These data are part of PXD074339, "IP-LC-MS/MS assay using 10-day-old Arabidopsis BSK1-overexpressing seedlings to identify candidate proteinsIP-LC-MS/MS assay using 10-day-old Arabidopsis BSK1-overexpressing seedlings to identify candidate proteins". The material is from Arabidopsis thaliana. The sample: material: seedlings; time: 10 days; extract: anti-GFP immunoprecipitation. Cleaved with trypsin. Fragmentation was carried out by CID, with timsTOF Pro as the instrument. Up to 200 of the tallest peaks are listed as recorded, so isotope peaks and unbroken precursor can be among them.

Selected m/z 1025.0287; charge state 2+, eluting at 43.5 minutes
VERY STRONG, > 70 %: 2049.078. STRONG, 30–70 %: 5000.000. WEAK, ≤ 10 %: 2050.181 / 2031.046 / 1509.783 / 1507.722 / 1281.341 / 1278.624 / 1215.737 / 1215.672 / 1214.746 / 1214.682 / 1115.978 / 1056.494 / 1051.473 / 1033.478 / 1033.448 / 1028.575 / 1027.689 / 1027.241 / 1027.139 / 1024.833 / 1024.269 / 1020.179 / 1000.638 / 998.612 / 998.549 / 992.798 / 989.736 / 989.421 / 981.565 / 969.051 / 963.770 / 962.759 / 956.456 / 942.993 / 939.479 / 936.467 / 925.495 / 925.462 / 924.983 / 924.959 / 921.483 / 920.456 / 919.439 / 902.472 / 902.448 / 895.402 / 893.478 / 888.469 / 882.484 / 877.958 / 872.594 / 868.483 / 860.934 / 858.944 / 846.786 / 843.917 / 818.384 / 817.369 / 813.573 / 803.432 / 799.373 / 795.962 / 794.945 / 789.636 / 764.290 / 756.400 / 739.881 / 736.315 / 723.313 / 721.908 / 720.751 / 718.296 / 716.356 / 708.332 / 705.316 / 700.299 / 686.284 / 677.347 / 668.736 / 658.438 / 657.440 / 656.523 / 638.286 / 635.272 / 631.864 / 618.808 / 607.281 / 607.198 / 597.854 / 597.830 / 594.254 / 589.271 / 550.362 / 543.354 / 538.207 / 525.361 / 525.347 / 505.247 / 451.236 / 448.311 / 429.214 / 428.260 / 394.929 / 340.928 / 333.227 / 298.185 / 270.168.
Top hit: SIGADYEVTDGERLPLSVK
Reliability: low, 60%
Competing matches: none close
Observed mass: 2048.043 Da
Annotation:
543.354,y5
589.271,b6-H2O
803.432,y14++
1214.682,y11
817.369,b8-H2O
1051.473,b10
998.612,y9
860.934,y15++
902.448,b17++
607.281,b6
981.565,y9-NH3
924.959,y17++
925.462,y17++ M+1
1033.448,b10-H2O
718.296,b7-H2O
525.347,y5-H2O
721.908,y13++
736.315,b7